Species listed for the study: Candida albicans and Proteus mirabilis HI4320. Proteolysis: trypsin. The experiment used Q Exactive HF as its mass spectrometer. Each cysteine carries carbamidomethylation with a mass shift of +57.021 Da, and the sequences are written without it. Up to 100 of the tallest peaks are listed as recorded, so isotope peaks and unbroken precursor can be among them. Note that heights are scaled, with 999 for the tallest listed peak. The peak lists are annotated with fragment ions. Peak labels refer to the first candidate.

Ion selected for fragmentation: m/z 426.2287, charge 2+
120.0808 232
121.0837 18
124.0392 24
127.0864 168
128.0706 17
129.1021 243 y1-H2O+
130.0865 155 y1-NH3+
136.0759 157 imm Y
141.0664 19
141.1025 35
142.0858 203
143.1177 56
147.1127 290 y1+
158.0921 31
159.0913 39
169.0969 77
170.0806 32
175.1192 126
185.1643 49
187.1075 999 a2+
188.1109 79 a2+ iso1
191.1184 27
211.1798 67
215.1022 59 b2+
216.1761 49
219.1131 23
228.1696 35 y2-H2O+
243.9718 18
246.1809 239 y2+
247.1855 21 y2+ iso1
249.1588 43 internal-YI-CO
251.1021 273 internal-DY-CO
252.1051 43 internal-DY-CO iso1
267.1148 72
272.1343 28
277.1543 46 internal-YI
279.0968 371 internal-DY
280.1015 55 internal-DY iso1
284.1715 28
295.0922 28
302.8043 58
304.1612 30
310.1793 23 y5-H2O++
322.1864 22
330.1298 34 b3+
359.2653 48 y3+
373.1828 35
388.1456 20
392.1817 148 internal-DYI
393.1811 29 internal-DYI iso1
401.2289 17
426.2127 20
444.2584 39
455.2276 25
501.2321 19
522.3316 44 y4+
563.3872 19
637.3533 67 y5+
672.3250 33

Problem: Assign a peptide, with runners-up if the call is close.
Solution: DVDYIVK
Probability correct: 99%
Competing matches: none in contention